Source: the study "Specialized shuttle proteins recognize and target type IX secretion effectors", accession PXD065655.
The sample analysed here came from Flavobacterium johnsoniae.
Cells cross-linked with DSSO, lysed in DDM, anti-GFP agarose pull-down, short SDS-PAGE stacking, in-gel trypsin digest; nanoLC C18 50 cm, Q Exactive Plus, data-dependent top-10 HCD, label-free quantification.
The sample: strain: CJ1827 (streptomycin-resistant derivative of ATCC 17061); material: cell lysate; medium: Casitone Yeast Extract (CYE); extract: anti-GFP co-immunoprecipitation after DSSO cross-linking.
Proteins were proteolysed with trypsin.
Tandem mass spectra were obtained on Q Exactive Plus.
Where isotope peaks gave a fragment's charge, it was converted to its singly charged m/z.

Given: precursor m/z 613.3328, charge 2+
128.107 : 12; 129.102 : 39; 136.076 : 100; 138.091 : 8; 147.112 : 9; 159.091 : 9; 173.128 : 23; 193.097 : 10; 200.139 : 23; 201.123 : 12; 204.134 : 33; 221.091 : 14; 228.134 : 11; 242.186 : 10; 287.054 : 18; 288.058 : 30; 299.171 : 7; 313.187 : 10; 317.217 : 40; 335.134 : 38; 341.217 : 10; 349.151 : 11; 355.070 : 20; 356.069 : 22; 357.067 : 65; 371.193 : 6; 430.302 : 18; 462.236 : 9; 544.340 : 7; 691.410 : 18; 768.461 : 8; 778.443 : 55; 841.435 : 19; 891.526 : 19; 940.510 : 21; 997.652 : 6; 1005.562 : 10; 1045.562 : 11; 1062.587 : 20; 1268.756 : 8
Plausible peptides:
  YGNLSFNLIGK [near certain]
Mods: none
Elemental formula: C57H88N14O16
Precursor mass error: +0.6 ppm
Explained intensity: 66%
Measured neutral mass: 1224.651 Da
Peak identities: 136.076 = imm. Y, 778.443 = y7, 317.217 = y3, 129.102 = y1-H2O, 335.134 = b3, 204.134 = y2, 200.139 = int(NL-CO), 173.128 = int(LS-CO), 1062.587 = y10, 891.526 = y8, 430.302 = y4, 691.410 = y6, 221.091 = b2, 201.123 = int(LS), 228.134 = int(NL), 1045.562 = y10-NH3, 349.151 = int(SFN), 193.097 = a2, 341.217 = int(NLI), 1005.562 = y9, 147.112 = y1, 462.236 = int(NLSF), 544.340 = y5